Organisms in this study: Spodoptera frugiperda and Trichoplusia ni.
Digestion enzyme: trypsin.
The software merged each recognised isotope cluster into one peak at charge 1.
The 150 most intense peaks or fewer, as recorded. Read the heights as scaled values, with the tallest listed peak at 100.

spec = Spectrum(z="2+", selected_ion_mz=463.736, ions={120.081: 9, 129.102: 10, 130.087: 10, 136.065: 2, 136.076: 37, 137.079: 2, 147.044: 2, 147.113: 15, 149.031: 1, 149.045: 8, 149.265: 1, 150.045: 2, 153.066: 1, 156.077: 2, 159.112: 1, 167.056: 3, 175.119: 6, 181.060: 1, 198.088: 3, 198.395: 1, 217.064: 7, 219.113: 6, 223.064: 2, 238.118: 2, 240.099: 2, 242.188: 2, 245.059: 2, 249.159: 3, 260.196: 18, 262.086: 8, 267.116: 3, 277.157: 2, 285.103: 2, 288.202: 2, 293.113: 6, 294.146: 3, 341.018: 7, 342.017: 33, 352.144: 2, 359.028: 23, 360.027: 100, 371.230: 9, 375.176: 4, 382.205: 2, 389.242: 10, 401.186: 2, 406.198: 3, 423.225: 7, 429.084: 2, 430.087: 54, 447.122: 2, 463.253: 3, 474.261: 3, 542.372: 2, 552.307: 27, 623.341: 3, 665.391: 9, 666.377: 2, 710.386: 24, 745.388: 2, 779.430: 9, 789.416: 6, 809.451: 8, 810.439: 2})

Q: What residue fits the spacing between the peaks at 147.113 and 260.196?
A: Peak-to-peak difference 113.083; matches leucine or isoleucine (L/I), residue mass 113.084.

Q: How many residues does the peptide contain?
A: 7 residues.

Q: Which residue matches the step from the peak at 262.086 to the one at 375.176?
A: Measured gap 113.090 versus residue mass 113.084: a match to leucine or isoleucine (L/I).

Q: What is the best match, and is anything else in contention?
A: M(ox)NLYELK
How sure: almost certain, 99%

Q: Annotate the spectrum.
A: 129.10 y1-H2O | 130.09 y1-NH3 | 136.08 Y immonium | 137.08 Y immonium iso1 | 147.11 y1 | 198.09 b2-CH4SO | 242.19 y2-H2O | 245.06 b2-NH3 | 260.20 y2 | 262.09 b2 | 371.23 y3-H2O | 375.18 b3 | 389.24 y3 | 406.20 int. LYE | 552.31 y4 | 665.39 y5 | 779.43 y6

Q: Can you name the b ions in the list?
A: b2 and b3.

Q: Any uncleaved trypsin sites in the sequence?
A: There are none.

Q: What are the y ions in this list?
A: y1, y2, y3, y4, y5 and y6.